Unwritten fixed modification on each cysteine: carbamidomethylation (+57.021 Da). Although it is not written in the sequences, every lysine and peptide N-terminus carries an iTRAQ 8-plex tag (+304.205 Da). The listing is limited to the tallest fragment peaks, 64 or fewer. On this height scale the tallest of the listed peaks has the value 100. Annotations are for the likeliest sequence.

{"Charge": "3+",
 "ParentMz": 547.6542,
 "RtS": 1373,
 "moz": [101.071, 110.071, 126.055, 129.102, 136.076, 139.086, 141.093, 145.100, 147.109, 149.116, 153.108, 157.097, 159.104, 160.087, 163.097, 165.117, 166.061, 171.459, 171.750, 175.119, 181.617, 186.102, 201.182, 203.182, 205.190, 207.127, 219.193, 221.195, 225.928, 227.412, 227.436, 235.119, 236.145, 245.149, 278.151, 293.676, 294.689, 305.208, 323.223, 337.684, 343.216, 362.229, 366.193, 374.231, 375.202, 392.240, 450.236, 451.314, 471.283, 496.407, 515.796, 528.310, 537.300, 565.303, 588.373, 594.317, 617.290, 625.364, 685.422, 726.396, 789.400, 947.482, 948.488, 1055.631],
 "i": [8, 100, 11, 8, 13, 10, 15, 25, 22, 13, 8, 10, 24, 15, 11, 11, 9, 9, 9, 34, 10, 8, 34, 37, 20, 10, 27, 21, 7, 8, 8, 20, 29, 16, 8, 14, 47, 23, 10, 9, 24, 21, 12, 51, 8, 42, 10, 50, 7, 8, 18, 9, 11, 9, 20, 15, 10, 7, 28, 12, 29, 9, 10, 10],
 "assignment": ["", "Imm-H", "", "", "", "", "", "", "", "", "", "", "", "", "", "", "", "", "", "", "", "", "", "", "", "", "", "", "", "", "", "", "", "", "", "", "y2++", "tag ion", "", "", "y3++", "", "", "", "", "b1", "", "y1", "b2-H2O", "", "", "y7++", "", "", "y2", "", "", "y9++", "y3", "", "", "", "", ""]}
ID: SPPPTTAPHK [0.98]
Mods: only the fixed ones; Molecular formula: C60[13C]14H121N19[15N]2O20; Precursor mass error: -6.1 ppm; Cleavages seen: 5 of 9; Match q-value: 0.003; Protein: Alpha-adducin (ADD1, A0A452FUX8); Species: Capra hircus; Measured neutral mass: 1639.941 Da; Cleavage: one end was not made by the enzyme

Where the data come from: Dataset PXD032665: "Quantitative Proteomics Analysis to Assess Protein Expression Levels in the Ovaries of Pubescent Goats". Species: Capra hircus. Experimental condition: strain: Anhui white goat; material: ovary; itraq mix: prepubertal and pubertal ovaries. Proteins were cut into peptides with trypsin. Instrument | Q Exactive HF.